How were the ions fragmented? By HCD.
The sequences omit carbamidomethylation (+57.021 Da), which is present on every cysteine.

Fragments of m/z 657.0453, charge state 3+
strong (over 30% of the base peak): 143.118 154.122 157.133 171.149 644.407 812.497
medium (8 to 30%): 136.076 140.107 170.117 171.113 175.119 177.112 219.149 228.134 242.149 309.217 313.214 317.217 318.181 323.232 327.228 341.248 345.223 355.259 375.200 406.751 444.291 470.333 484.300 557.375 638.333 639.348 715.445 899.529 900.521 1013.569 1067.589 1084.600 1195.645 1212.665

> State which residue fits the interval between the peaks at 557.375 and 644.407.
The match is serine (S): gap 87.032, residue mass 87.032.

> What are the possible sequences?
GIFVQLVQANSPASLVGLR
Probability: 99%

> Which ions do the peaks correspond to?
143.118 = a2, 171.113 = b2, 175.119 = y1, 228.134 = internal VQ, 242.149 = internal QL, 318.181 = b3, 345.223 = y3, 375.200 = internal FVQ, 406.751 = y8++, 444.291 = y4, 557.375 = y5, 644.407 = y6, 715.445 = y7, 812.497 = y8, 899.529 = y9, 1013.569 = y10, 1067.589 = y11-NH3, 1084.600 = y11, 1195.645 = y12-NH3, 1212.665 = y12

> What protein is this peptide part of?
Syntenin-1 (SDCBP, O00560), residues 135 to 153.

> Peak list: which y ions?
y1, y3, y4, y5, y6, y7, y8, y9, y10, y11 and y12.

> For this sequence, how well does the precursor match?
Theoretical m/z 657.0458; mass error -0.8 ppm.

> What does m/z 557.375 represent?
The peak at m/z 557.375 is assigned to y5, which represents the last 5 residues (LVGLR), charge 1+.